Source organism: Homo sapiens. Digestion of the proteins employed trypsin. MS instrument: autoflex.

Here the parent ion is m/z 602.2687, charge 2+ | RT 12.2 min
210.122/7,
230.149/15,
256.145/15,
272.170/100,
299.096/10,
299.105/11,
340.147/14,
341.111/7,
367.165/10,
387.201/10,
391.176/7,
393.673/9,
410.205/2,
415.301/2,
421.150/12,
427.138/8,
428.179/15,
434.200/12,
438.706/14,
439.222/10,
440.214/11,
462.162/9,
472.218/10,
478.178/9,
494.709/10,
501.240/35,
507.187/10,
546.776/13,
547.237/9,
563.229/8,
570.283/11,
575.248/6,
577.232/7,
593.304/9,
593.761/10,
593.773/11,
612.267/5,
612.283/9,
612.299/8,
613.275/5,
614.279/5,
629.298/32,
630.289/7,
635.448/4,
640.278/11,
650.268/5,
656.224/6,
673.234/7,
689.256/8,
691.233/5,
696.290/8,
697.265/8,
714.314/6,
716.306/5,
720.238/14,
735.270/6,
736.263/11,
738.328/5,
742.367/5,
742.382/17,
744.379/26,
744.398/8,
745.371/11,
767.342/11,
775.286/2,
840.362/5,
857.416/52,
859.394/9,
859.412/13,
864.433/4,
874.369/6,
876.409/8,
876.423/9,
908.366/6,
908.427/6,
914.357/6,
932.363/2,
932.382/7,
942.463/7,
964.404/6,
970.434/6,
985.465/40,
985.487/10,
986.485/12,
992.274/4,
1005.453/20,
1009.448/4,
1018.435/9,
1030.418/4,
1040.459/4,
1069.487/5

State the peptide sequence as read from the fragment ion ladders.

Precursor m/z = 602.2687, charge = 2+, neutral mass = 1202.523 Da.

y ions in order from the C-terminus, measured from water plus a proton (19.018):
y2 272.170: +253.152 = a gap consistent with P + R
y3 387.201: +115.031 = D
y4 501.240: +114.039 = N
y5 629.298: +128.058 = Q
y6 742.382: +113.084 = L/I
y7 857.416: +115.034 = D
y8 985.465: +128.049 = Q
The last y ion falls 218.07 short of MH+, which corresponds to a gap consistent with A + M(+15.99), or M + S

Stepping through the b ions from the N-terminus, beginning from a proton (1.007):
b ion 462.162: +461.155 = a gap (residues unknown)
b ion 575.248: +113.086 = L/I
b ion 932.382: +357.134 = a gap (residues unknown)
Remaining mass between the last b ion and MH+ - H2O: 253.14 = a gap consistent with P + R

Reading, N- to C-terminus: [218.07 Da]QDLQND[253.152 Da] (unresolved stretches are given as masses). L = Leu or Ile.

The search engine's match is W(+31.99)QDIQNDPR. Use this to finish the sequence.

The gap of 218.07 is W(+31.99), calculated 218.069.
The gap of 253.152 is PR, calculated 253.154.
Its calculated mass is 1202.532 Da, and the precursor gives 1202.523.

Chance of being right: 0.90
Fragment assignments: y2 (272.17), y3 (387.20), b3 (462.16), y4 (501.24), b4 (575.25), p-17(2+) (593.76), y5-17 (612.27), y5 (629.30), y6 (742.38), y7 (857.42), b7-18 (914.36), b7 (932.38), y8 (985.47)